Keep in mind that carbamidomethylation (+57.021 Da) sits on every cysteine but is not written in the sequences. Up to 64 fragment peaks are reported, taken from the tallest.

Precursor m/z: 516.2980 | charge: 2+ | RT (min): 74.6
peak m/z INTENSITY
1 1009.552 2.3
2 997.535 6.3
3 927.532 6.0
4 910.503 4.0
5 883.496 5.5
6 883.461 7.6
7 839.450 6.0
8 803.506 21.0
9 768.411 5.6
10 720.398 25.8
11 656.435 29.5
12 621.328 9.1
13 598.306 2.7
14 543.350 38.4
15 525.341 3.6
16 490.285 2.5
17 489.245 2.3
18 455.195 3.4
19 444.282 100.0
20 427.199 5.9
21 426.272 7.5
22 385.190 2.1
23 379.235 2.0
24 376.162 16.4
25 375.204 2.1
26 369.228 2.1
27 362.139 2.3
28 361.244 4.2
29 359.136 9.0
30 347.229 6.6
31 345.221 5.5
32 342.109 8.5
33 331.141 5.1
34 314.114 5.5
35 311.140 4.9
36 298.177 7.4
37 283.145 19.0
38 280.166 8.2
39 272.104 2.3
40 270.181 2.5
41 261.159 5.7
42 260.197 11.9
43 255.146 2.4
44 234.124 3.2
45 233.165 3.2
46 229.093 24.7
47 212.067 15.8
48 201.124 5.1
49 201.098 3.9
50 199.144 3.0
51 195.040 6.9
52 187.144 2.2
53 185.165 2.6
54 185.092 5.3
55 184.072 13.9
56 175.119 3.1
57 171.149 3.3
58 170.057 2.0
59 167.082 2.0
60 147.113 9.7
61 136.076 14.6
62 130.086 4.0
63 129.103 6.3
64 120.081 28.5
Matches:
1. NNFLVPSIK: 99%
Error: +0.3 ppm | Explained intensity: 64% | Source protein: PPIase cyclophilin-type domain-containing protein (g.31819, A0A1B6GAN2) | Residues: 42-50 | Measured neutral mass: 1030.581 Da
Assignments:
- imm(F), 120.08
- y(1)-H2O, 129.10
- y(1)-NH3, 130.09
- y(1), 147.11
- int. PS-H2O, 167.08
- int. PS, 185.09
- a(2), 201.10
- int. SI, 201.12
- b(2)-NH3, 212.07
- b(2), 229.09
- int. FL-CO, 233.17
- y(2), 260.20
- int. FL, 261.16
- int. PSI-H2O, 280.17
- int. PSI, 298.18
- y(3), 347.23
- b(3)-NH3, 359.14
- int. NFL, 375.20
- b(3), 376.16
- y(4)-H2O, 426.27
- y(4), 444.28
- b(4), 489.25
- y(5)-H2O, 525.34
- y(5), 543.35
- y(6), 656.44
- y(7), 803.51
Probably co-isolated: FYVMETLK (2+), giving b(2) 311.14, y(3) 361.24, y(4) 490.29, y(5) 621.33, y(6) 720.40, y(7) 883.46

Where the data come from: Conditions of this sample: organism: Cuerna striata; material: spermatostyles (pooled from several males); extract: SDS-PAGE gel slice, in-gel tryptic digest; fraction: gel slice 3. Digestion: trypsin. Instrument used: Orbitrap Fusion Lumos.